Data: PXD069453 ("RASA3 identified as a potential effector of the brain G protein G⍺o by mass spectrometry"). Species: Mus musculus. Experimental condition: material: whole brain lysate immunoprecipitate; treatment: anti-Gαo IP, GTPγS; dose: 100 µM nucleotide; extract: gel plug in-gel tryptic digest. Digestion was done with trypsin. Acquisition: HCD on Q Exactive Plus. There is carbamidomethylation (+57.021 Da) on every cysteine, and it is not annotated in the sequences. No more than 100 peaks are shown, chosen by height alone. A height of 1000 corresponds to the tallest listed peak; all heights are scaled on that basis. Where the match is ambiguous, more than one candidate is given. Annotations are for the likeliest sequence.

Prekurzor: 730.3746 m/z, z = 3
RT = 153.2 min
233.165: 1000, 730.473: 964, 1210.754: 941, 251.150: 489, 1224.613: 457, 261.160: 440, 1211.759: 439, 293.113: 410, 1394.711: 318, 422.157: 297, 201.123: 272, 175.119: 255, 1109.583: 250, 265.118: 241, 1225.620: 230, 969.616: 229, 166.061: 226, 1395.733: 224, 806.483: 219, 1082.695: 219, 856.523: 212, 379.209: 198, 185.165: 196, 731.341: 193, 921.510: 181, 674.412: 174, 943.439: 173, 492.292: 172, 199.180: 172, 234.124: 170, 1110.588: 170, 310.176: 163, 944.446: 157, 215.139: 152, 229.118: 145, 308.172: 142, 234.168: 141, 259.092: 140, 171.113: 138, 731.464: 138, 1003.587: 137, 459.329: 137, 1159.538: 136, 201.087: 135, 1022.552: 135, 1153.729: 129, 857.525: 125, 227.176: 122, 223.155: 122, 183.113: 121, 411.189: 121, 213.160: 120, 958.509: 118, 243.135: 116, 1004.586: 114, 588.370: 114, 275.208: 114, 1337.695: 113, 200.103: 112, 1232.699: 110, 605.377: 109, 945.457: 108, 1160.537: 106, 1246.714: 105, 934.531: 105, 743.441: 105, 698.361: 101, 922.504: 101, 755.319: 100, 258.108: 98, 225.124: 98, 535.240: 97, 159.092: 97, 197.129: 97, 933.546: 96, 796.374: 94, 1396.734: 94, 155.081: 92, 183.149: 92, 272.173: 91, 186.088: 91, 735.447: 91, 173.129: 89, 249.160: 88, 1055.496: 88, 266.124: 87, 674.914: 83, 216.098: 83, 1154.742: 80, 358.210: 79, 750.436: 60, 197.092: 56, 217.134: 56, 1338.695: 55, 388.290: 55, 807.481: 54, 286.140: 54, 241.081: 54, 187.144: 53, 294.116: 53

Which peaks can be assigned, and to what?
275.21 [y2]; 388.29 [y3]; 459.33 [y4]; 588.37 [y5]; 735.45 [y6]; 806.48 [y7]; 921.51 [y8]; 1022.55 [y9]; 1109.58 [y10]; 1224.61 [y11]; 1337.70 [y12]; 1394.71 [y13]; 261.16 [b2]; 233.17 [a2]; 286.14 [internal GLD]; 422.16 [internal YEE]; 535.24 [internal LYEE]; 234.17 [a2 isotope]; 807.48 [y7 isotope]; 1110.59 [y10 isotope]; 1225.62 [y11 isotope]; 1338.70 [y12 isotope]

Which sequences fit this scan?
FLYEELGLDSTDAFEALKK
Match confidence: almost certain

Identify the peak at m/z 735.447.
The ion y6 gives the peak at m/z 735.447; it corresponds to the last 6 residues (FEALKK), charge 1+.

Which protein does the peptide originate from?
Prolyl endopeptidase-like (Prepl, Q8C167), residues 703 to 721.